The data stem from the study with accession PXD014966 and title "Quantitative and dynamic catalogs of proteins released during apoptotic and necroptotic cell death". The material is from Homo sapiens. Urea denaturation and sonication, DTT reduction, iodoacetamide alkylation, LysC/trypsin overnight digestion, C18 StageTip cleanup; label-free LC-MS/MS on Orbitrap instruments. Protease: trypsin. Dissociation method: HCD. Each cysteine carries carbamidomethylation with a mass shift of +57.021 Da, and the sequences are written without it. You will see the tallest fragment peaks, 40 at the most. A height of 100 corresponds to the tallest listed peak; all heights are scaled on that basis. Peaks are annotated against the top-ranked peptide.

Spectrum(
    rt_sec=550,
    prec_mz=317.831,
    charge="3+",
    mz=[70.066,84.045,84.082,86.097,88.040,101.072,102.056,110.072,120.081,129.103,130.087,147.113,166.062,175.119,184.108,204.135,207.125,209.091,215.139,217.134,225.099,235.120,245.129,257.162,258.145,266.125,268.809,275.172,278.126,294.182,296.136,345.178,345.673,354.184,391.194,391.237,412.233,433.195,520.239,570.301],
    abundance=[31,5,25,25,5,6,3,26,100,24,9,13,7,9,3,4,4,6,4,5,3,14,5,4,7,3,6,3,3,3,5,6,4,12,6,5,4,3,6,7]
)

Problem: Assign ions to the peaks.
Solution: 147.113: y1, 275.172: y2, 412.233: y3, 570.301: y5, 354.184: y6^2, 268.809: y7^3, 245.129: b2, 129.103: y1-H2O, 130.087: y1-NH3, 257.162: y2-H2O, 258.145: y2-NH3, 345.178: y6-H2O^2, 345.673: y6-NH3^2, 217.134: a2, 207.125: internal PH-CO, 225.099: internal HS, 235.120: internal PH, 266.125: internal HQ, 278.126: internal HSA-H2O, 296.136: internal HSA, 433.195: internal HSAH, 70.066: immonium P, 84.045: immonium Q-NH3, 84.082: immonium K-NH3, 101.072: immonium Q, 110.072: immonium H, 120.081: immonium F

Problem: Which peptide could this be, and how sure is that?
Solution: FPHSAHQK (prob. 0.99)